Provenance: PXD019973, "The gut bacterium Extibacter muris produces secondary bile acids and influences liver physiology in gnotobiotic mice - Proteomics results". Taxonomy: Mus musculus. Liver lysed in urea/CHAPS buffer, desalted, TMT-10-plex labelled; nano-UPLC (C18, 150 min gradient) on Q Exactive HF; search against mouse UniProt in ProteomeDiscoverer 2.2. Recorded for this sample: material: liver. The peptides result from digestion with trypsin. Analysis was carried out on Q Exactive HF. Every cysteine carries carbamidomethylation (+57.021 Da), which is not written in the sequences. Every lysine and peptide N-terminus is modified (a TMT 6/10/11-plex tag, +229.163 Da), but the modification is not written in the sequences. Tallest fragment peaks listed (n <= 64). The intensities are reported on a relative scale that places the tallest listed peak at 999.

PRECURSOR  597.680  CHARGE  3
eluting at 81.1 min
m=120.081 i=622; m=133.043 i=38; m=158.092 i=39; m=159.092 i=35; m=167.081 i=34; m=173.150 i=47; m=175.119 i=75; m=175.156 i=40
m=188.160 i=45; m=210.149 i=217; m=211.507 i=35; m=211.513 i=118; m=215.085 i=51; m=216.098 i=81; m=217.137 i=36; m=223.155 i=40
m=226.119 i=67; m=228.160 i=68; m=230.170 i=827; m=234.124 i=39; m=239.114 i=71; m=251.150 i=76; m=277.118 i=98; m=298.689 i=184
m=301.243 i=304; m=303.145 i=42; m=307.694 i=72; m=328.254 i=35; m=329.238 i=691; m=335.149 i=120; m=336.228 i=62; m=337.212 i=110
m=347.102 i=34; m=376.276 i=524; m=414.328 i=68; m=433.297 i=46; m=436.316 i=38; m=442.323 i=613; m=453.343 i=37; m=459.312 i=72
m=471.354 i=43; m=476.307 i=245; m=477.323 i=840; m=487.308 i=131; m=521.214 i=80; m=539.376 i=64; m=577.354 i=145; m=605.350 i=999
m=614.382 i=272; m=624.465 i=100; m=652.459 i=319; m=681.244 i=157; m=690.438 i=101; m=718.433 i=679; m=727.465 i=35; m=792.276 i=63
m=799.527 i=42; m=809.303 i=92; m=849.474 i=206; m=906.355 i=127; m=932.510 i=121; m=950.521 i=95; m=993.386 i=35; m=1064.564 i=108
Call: VFELMTNLHTK, 0.99
Mods: only the fixed ones
Explained intensity: 69%
Cleavages seen: 10 of 10
Order taken from the database: none
Marked peaks: 376.276 is y1+ | 477.323 is y2+ | 614.382 is y3+ | 307.694 is y3++ | 727.465 is y4+ | 329.238 is b1+ | 476.307 is b2+ | 605.350 is b3+ | 718.433 is b4+ | 849.474 is b5+ | 950.521 is b6+ | 1064.564 is b7+ | 459.312 is y2-H2O+ | 298.689 is y3-H2O++ | 932.510 is b6-H2O+ | 301.243 is a1+ | 577.354 is a3+ | 690.438 is a4+ | 216.098 is int TN | 223.155 is int LH-CO | 239.114 is int HT | 251.150 is int LH | 277.118 is int FE | 120.081 is F immonium | 230.170 is intact tag
Probable co-eluting peptide: VIPLFSPQCGECR (3+), giving 175.119 is y1+ | 335.149 is y2+ | 442.323 is b2+ | 521.214 is y4+ | 539.376 is b3+ | 652.459 is b4+ | 681.244 is y5+ | 799.527 is b5+ | 809.303 is y6+ | 906.355 is y7+ | 993.386 is y8+